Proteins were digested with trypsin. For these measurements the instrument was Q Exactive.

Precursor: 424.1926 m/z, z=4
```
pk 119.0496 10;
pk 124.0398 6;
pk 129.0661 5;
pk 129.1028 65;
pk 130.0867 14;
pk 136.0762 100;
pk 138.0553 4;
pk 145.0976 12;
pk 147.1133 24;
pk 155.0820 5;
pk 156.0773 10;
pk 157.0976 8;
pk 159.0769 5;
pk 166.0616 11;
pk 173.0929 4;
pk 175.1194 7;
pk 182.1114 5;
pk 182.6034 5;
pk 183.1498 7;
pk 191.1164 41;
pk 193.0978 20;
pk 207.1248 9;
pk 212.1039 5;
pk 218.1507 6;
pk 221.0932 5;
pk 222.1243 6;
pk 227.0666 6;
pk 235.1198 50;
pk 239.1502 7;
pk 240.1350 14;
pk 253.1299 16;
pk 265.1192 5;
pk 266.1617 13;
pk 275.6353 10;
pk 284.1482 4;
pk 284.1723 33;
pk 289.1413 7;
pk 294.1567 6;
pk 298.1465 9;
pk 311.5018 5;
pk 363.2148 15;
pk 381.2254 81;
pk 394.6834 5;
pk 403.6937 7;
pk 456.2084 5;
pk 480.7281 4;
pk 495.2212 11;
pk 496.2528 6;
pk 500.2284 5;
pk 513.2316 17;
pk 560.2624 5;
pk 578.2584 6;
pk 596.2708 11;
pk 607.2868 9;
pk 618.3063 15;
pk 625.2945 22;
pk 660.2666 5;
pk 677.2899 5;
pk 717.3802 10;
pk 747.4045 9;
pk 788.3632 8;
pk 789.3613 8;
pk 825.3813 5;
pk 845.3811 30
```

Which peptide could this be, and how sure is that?
QKTDGM(ox)ATGYEDPHK (prob. 0.99)

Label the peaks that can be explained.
{"147.11": "y1+", "284.17": "y2+", "381.23": "y3+", "191.12": "y3++", "496.25": "y4+", "625.29": "y5+", "788.36": "y6+", "394.68": "y6++", "845.38": "y7+", "677.29": "b6+", "129.10": "y1-H2O+", "130.09": "y1-NH3+", "266.16": "y2-H2O+", "363.21": "y3-H2O+", "182.60": "y3-NH3++", "607.29": "y5-H2O+", "500.23": "y9-H2O++", "239.15": "b2-H2O+", "240.14": "b2-NH3+", "456.21": "b4-NH3+", "513.23": "b5-NH3+", "660.27": "b6-NH3+", "145.10": "int. AT-CO", "155.08": "int. AT-H2O", "159.08": "int. TG", "173.09": "int. AT", "193.10": "int. GY-CO", "207.12": "int. PH-CO", "221.09": "int. GY", "235.12": "int. PH", "136.08": "imm(Y)", "789.36": "y6+ isotope"}

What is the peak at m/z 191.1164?
Ion: y3++. m/z: 191.1164. Corresponds to the last 3 residues (PHK), charge 2+.